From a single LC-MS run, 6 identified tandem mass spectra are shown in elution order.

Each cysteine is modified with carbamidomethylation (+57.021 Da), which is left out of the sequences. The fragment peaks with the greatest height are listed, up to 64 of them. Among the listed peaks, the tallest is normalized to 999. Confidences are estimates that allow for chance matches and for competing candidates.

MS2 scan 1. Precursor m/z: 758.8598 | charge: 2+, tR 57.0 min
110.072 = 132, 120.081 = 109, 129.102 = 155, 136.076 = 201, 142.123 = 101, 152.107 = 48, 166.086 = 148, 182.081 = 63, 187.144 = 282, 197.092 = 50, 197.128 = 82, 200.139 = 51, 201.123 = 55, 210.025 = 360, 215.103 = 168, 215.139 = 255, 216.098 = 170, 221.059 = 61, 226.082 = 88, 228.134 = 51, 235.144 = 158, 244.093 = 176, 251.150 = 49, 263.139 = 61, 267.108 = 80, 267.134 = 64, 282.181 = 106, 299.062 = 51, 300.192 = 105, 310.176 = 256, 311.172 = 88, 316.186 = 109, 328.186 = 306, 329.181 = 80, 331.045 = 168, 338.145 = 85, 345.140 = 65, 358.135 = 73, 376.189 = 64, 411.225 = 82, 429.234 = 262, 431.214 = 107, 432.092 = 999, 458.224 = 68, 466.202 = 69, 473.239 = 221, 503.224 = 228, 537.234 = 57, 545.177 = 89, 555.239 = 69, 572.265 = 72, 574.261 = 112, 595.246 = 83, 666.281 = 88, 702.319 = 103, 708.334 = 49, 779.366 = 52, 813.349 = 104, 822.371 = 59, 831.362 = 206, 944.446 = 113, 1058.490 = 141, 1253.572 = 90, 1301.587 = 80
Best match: LTNENIEQAHEAF as its M+1 isotope - very strong, 99%
Calculated mass: 1514.7001 Da | Species: Homo sapiens | Stretches of unproven order: L1-T2, H10-A12
Identified fragments:
110.072 = 132 imm(H), 120.081 = 109 imm(F), 129.102 = 155 unassigned, 136.076 = 201 unassigned, 142.123 = 101 unassigned, 152.107 = 48 unassigned, 166.086 = 148 y1, 182.081 = 63 unassigned, 187.144 = 282 a2, 197.092 = 50 unassigned, 197.128 = 82 b2-H2O, 200.139 = 51 unassigned, 201.123 = 55 unassigned, 210.025 = 360 unassigned, 215.103 = 168 unassigned, 215.139 = 255 b2, 216.098 = 170 unassigned, 221.059 = 61 unassigned, 226.082 = 88 unassigned, 228.134 = 51 unassigned, 235.144 = 158 unassigned, 244.093 = 176 unassigned, 251.150 = 49 unassigned, 263.139 = 61 unassigned, 267.108 = 80 unassigned, 267.134 = 64 unassigned, 282.181 = 106 unassigned, 299.062 = 51 unassigned, 300.192 = 105 unassigned, 310.176 = 256 unassigned, 311.172 = 88 b3-H2O, 316.186 = 109 unassigned, 328.186 = 306 unassigned, 329.181 = 80 b3, 331.045 = 168 unassigned, 338.145 = 85 internal-AHE, 345.140 = 65 internal-TNE, 358.135 = 73 internal-NEN, 376.189 = 64 unassigned, 411.225 = 82 unassigned, 429.234 = 262 unassigned, 431.214 = 107 unassigned, 432.092 = 999 unassigned, 458.224 = 68 b4, 466.202 = 69 internal-EQAH, 473.239 = 221 unassigned, 503.224 = 228 y4, 537.234 = 57 unassigned, 545.177 = 89 unassigned, 555.239 = 69 b5-NH3, 572.265 = 72 b5, 574.261 = 112 y5, 595.246 = 83 unassigned, 666.281 = 88 unassigned, 702.319 = 103 y6, 708.334 = 49 unassigned, 779.366 = 52 unassigned, 813.349 = 104 y7-H2O, 822.371 = 59 unassigned, 831.362 = 206 y7, 944.446 = 113 y8, 1058.490 = 141 y9, 1253.572 = 90 unassigned, 1301.587 = 80 unassigned

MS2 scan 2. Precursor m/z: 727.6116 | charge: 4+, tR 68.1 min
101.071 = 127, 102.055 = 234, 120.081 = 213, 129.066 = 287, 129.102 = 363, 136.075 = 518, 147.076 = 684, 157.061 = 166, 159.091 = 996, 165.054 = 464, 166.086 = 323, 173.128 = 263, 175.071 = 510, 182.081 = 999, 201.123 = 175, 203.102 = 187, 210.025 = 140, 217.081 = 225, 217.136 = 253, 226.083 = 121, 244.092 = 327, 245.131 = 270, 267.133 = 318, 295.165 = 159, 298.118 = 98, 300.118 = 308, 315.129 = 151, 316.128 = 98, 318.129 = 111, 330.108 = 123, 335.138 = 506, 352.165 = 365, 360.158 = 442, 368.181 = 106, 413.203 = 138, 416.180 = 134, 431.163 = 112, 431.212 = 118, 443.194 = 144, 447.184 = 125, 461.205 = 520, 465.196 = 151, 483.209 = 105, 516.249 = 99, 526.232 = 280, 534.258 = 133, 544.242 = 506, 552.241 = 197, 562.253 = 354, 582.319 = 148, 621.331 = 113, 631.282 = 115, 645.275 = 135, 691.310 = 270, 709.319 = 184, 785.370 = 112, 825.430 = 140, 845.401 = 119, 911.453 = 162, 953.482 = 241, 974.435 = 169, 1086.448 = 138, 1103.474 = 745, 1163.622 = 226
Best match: SSSATAQGTPEKKEEPDPLQDKSISLY as its M+1 isotope - strong, 90%
Calculated mass: 2905.4193 Da | Species: Homo sapiens | Stretches of unproven order: S3-D17, P18-L19, D21-K22, S23-S25
Identified fragments:
101.071 = 127 imm(Q), 102.055 = 234 imm(E), 120.081 = 213 unassigned, 129.066 = 287 unassigned, 129.102 = 363 unassigned, 136.075 = 518 imm(Y), 147.076 = 684 a2, 157.061 = 166 b2-H2O, 159.091 = 996 unassigned, 165.054 = 464 unassigned, 166.086 = 323 unassigned, 173.128 = 263 unassigned, 175.071 = 510 b2, 182.081 = 999 y1, 201.123 = 175 unassigned, 203.102 = 187 unassigned, 210.025 = 140 unassigned, 217.081 = 225 unassigned, 217.136 = 253 unassigned, 226.083 = 121 unassigned, 244.092 = 327 b3-H2O, 245.131 = 270 unassigned, 267.133 = 318 unassigned, 295.165 = 159 y2, 298.118 = 98 unassigned, 300.118 = 308 unassigned, 315.129 = 151 b4-H2O, 316.128 = 98 unassigned, 318.129 = 111 unassigned, 330.108 = 123 unassigned, 335.138 = 506 unassigned, 352.165 = 365 unassigned, 360.158 = 442 unassigned, 368.181 = 106 unassigned, 413.203 = 138 unassigned, 416.180 = 134 b5-H2O, 431.163 = 112 unassigned, 431.212 = 118 unassigned, 443.194 = 144 unassigned, 447.184 = 125 unassigned, 461.205 = 520 unassigned, 465.196 = 151 unassigned, 483.209 = 105 unassigned, 516.249 = 99 unassigned, 526.232 = 280 unassigned, 534.258 = 133 unassigned, 544.242 = 506 unassigned, 552.241 = 197 unassigned, 562.253 = 354 unassigned, 582.319 = 148 y5, 621.331 = 113 unassigned, 631.282 = 115 unassigned, 645.275 = 135 unassigned, 691.310 = 270 unassigned, 709.319 = 184 unassigned, 785.370 = 112 unassigned, 825.430 = 140 y7, 845.401 = 119 unassigned, 911.453 = 162 y25³⁺, 953.482 = 241 y8, 974.435 = 169 unassigned, 1086.448 = 138 unassigned, 1103.474 = 745 unassigned, 1163.622 = 226 y10

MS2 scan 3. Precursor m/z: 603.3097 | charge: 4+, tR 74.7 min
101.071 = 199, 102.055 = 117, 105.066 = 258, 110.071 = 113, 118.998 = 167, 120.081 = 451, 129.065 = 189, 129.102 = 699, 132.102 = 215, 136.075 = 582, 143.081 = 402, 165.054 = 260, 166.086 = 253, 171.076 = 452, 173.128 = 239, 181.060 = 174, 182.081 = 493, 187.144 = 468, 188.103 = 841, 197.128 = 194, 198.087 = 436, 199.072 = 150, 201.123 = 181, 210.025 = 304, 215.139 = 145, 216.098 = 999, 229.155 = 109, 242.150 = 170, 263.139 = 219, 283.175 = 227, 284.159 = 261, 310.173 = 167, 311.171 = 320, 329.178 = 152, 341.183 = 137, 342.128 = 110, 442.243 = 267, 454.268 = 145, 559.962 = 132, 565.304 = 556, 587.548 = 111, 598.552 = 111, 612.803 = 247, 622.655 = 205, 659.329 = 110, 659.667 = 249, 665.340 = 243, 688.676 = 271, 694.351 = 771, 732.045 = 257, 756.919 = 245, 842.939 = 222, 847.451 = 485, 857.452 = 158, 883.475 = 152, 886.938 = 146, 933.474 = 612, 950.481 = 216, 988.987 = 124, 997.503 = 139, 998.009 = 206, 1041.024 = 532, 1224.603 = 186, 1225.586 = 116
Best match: NTISQGDVRLTPEDFARAQKY as its M+1 isotope - strong, 90%
Calculated mass: 2408.2084 Da | Species: Homo sapiens | Stretches of unproven order: N1-T2, G6-D7, V8-T11, P12-D14, F15-Q19
Identified fragments:
101.071 = 199 imm(Q), 102.055 = 117 imm(E), 105.066 = 258 unassigned, 110.071 = 113 unassigned, 118.998 = 167 unassigned, 120.081 = 451 imm(F), 129.065 = 189 unassigned, 129.102 = 699 unassigned, 132.102 = 215 unassigned, 136.075 = 582 imm(Y), 143.081 = 402 unassigned, 165.054 = 260 unassigned, 166.086 = 253 unassigned, 171.076 = 452 unassigned, 173.128 = 239 internal-IS-CO, 181.060 = 174 unassigned, 182.081 = 493 y1, 187.144 = 468 internal-TI-CO, 188.103 = 841 a2, 197.128 = 194 internal-TI-H2O, 198.087 = 436 b2-H2O, 199.072 = 150 b2-NH3, 201.123 = 181 internal-IS, 210.025 = 304 unassigned, 215.139 = 145 internal-TI, 216.098 = 999 b2, 229.155 = 109 unassigned, 242.150 = 170 unassigned, 263.139 = 219 unassigned, 283.175 = 227 unassigned, 284.159 = 261 unassigned, 310.173 = 167 y2, 311.171 = 320 b3-H2O, 329.178 = 152 b3, 341.183 = 137 unassigned, 342.128 = 110 internal-PED, 442.243 = 267 y7²⁺, 454.268 = 145 unassigned, 559.962 = 132 unassigned, 565.304 = 556 y14³⁺, 587.548 = 111 unassigned, 598.552 = 111 p-H2O⁴⁺, 612.803 = 247 y10²⁺, 622.655 = 205 y16³⁺, 659.329 = 110 unassigned, 659.667 = 249 unassigned, 665.340 = 243 y17³⁺, 688.676 = 271 unassigned, 694.351 = 771 y18³⁺, 732.045 = 257 y19³⁺, 756.919 = 245 unassigned, 842.939 = 222 unassigned, 847.451 = 485 y14²⁺, 857.452 = 158 unassigned, 883.475 = 152 y7, 886.938 = 146 unassigned, 933.474 = 612 y16²⁺, 950.481 = 216 unassigned, 988.987 = 124 y17-NH3²⁺, 997.503 = 139 y17²⁺, 998.009 = 206 y17²⁺ 13C, 1041.024 = 532 y18²⁺, 1224.603 = 186 y10, 1225.586 = 116 unassigned

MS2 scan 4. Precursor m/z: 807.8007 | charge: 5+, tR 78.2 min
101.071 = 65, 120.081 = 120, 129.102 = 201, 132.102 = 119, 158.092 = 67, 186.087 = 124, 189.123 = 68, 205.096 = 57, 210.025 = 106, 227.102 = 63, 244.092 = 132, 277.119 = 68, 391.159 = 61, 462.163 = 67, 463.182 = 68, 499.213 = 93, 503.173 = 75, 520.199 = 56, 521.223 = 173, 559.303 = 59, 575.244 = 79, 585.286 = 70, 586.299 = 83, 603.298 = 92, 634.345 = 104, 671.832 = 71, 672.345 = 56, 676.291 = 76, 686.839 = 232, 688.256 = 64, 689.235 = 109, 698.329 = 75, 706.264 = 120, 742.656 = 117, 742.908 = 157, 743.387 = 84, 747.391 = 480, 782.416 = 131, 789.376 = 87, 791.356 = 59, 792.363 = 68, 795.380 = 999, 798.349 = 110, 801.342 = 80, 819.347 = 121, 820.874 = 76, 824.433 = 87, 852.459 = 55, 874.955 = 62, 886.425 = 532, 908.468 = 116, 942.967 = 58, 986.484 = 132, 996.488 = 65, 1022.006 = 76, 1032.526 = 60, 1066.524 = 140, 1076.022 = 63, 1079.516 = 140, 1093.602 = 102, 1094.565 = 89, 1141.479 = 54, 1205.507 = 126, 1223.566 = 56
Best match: KSPICPALSGKGAPEPGTQDASIPVEKLPRCEEAGCGGL as its M+1 isotope - strong, 85%
Calculated mass: 4032.9707 Da | Species: Homo sapiens | Stretches of unproven order: K1-C5, P6-A13, P14-E15, P16-G17, P24-L28, P29-G37
Identified fragments:
101.071 = 65 imm(Q), 120.081 = 120 unassigned, 129.102 = 201 unassigned, 132.102 = 119 y1, 158.092 = 67 unassigned, 186.087 = 124 unassigned, 189.123 = 68 y2, 205.096 = 57 unassigned, 210.025 = 106 unassigned, 227.102 = 63 unassigned, 244.092 = 132 unassigned, 277.119 = 68 unassigned, 391.159 = 61 unassigned, 462.163 = 67 unassigned, 463.182 = 68 unassigned, 499.213 = 93 internal-PGTQD, 503.173 = 75 unassigned, 520.199 = 56 unassigned, 521.223 = 173 unassigned, 559.303 = 59 unassigned, 575.244 = 79 unassigned, 585.286 = 70 unassigned, 586.299 = 83 b5, 603.298 = 92 unassigned, 634.345 = 104 b13²⁺, 671.832 = 71 unassigned, 672.345 = 56 unassigned, 676.291 = 76 unassigned, 686.839 = 232 unassigned, 688.256 = 64 unassigned, 689.235 = 109 unassigned, 698.329 = 75 unassigned, 706.264 = 120 unassigned, 742.656 = 117 unassigned, 742.908 = 157 unassigned, 743.387 = 84 unassigned, 747.391 = 480 b15²⁺, 782.416 = 131 unassigned, 789.376 = 87 unassigned, 791.356 = 59 unassigned, 792.363 = 68 unassigned, 795.380 = 999 unassigned, 798.349 = 110 unassigned, 801.342 = 80 unassigned, 819.347 = 121 unassigned, 820.874 = 76 unassigned, 824.433 = 87 b17²⁺, 852.459 = 55 unassigned, 874.955 = 62 b18²⁺, 886.425 = 532 y16²⁺, 908.468 = 116 unassigned, 942.967 = 58 y17²⁺, 986.484 = 132 y18²⁺, 996.488 = 65 b20²⁺, 1022.006 = 76 y19²⁺, 1032.526 = 60 unassigned, 1066.524 = 140 b22-H2O²⁺, 1076.022 = 63 unassigned, 1079.516 = 140 y20²⁺, 1093.602 = 102 unassigned, 1094.565 = 89 unassigned, 1141.479 = 54 unassigned, 1205.507 = 126 y11, 1223.566 = 56 unassigned

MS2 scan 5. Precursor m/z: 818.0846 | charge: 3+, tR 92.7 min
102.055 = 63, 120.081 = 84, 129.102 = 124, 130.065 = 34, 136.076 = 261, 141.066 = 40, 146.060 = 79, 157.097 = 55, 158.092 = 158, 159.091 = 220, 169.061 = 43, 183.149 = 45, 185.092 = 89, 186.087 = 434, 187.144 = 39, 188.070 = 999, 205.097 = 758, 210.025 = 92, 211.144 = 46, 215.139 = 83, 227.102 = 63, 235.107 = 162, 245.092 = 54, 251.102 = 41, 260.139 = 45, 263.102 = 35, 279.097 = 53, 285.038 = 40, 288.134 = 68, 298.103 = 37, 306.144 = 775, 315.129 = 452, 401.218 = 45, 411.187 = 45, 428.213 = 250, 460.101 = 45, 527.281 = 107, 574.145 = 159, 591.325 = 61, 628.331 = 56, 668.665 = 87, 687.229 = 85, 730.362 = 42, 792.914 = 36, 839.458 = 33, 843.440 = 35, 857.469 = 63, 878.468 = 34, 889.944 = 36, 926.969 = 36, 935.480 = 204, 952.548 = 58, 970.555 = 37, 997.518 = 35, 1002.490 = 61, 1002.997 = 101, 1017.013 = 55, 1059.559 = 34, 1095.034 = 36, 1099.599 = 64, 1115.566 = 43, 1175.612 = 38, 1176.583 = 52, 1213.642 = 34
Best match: NAEIVTKTIENKQDAVDYLTW as its M+1 isotope - very strong, 99%
Calculated mass: 2450.2329 Da | Species: Homo sapiens | Stretches of unproven order: N1-A2, K7-T8, K12-D14, A15-D17
Identified fragments:
102.055 = 63 imm(E), 120.081 = 84 unassigned, 129.102 = 124 unassigned, 130.065 = 34 unassigned, 136.076 = 261 imm(Y), 141.066 = 40 unassigned, 146.060 = 79 unassigned, 157.097 = 55 unassigned, 158.092 = 158 a2, 159.091 = 220 imm(W), 169.061 = 43 b2-NH3, 183.149 = 45 unassigned, 185.092 = 89 unassigned, 186.087 = 434 b2, 187.144 = 39 internal-TI-CO, 188.070 = 999 unassigned, 205.097 = 758 y1, 210.025 = 92 unassigned, 211.144 = 46 unassigned, 215.139 = 83 internal-TI, 227.102 = 63 unassigned, 235.107 = 162 unassigned, 245.092 = 54 unassigned, 251.102 = 41 internal-DY-CO, 260.139 = 45 unassigned, 263.102 = 35 unassigned, 279.097 = 53 internal-DY, 285.038 = 40 unassigned, 288.134 = 68 y2-H2O, 298.103 = 37 b3-NH3, 306.144 = 775 y2, 315.129 = 452 b3, 401.218 = 45 y3-H2O, 411.187 = 45 b4-NH3, 428.213 = 250 b4, 460.101 = 45 unassigned, 527.281 = 107 b5, 574.145 = 159 unassigned, 591.325 = 61 unassigned, 628.331 = 56 b6, 668.665 = 87 unassigned, 687.229 = 85 unassigned, 730.362 = 42 unassigned, 792.914 = 36 b14²⁺, 839.458 = 33 b8-H2O, 843.440 = 35 unassigned, 857.469 = 63 b8, 878.468 = 34 unassigned, 889.944 = 36 unassigned, 926.969 = 36 b17-NH3²⁺, 935.480 = 204 b17²⁺, 952.548 = 58 b9-H2O, 970.555 = 37 b9, 997.518 = 35 unassigned, 1002.490 = 61 unassigned, 1002.997 = 101 unassigned, 1017.013 = 55 b18²⁺, 1059.559 = 34 unassigned, 1095.034 = 36 unassigned, 1099.599 = 64 b10, 1115.566 = 43 b20-NH3²⁺, 1175.612 = 38 unassigned, 1176.583 = 52 unassigned, 1213.642 = 34 b11

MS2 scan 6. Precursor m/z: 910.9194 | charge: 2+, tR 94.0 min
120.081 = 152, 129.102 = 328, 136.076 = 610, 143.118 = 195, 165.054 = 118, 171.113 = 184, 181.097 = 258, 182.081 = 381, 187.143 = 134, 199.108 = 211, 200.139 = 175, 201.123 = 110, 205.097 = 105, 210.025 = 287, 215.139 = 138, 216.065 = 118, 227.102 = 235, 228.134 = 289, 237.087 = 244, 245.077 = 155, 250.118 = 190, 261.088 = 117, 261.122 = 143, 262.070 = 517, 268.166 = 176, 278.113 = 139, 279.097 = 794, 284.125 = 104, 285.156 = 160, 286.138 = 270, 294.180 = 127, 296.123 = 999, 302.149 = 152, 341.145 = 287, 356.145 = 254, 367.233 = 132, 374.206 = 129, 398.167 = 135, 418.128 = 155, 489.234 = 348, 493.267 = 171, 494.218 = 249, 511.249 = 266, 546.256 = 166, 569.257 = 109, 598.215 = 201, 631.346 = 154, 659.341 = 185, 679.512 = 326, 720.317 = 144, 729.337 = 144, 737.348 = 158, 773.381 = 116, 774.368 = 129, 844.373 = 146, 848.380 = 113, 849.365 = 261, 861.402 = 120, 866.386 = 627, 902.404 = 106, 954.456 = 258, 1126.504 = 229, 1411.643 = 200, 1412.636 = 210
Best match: LGPENPEEPYLDGINY as its M+1 isotope - very strong, 99%
Calculated mass: 1818.8312 Da | Species: Homo sapiens | Stretches of unproven order: L1-G2, E4-N5, P6-E7, P9-Y10, L11-G13
Identified fragments:
120.081 = 152 unassigned, 129.102 = 328 unassigned, 136.076 = 610 imm(Y), 143.118 = 195 a2, 165.054 = 118 unassigned, 171.113 = 184 b2, 181.097 = 258 unassigned, 182.081 = 381 y1, 187.143 = 134 unassigned, 199.108 = 211 internal-PE-CO, 200.139 = 175 internal-IN-CO, 201.123 = 110 unassigned, 205.097 = 105 unassigned, 210.025 = 287 unassigned, 215.139 = 138 unassigned, 216.065 = 118 unassigned, 227.102 = 235 internal-PE, 228.134 = 289 internal-IN, 237.087 = 244 unassigned, 245.077 = 155 unassigned, 250.118 = 190 unassigned, 261.088 = 117 unassigned, 261.122 = 143 internal-PY, 262.070 = 517 unassigned, 268.166 = 176 b3, 278.113 = 139 y2-H2O, 279.097 = 794 y2-NH3, 284.125 = 104 internal-GPE, 285.156 = 160 internal-GIN, 286.138 = 270 internal-LDG, 294.180 = 127 unassigned, 296.123 = 999 y2, 302.149 = 152 unassigned, 341.145 = 287 internal-PEN, 356.145 = 254 internal-PEE, 367.233 = 132 unassigned, 374.206 = 129 internal-PYL, 398.167 = 135 internal-GPEN, 418.128 = 155 unassigned, 489.234 = 348 internal-PYLD, 493.267 = 171 unassigned, 494.218 = 249 b5-NH3, 511.249 = 266 b5, 546.256 = 166 internal-PYLDG, 569.257 = 109 unassigned, 598.215 = 201 unassigned, 631.346 = 154 unassigned, 659.341 = 185 internal-PYLDGI, 679.512 = 326 unassigned, 720.317 = 144 b7-NH3, 729.337 = 144 unassigned, 737.348 = 158 b7, 773.381 = 116 unassigned, 774.368 = 129 unassigned, 844.373 = 146 unassigned, 848.380 = 113 b8-H2O, 849.365 = 261 b8-NH3, 861.402 = 120 unassigned, 866.386 = 627 b8, 902.404 = 106 unassigned, 954.456 = 258 y8, 1126.504 = 229 b10, 1411.643 = 200 b13, 1412.636 = 210 b13 13C

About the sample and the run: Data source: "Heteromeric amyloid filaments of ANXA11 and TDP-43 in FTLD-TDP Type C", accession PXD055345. The biological material was derived from Homo sapiens. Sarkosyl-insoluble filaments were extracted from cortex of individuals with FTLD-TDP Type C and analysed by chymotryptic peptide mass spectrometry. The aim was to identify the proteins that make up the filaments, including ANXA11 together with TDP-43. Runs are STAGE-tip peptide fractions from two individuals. Sample details: material: prefrontal cortex, sarkosyl-insoluble filament extract; clinical group: FTLD-TDP type C; extract: sarkosyl-insoluble, chymotrypsin digest; fraction: 1. Protease for the digest: chymotrypsin. Data were collected with HCD fragmentation on Q Exactive Plus.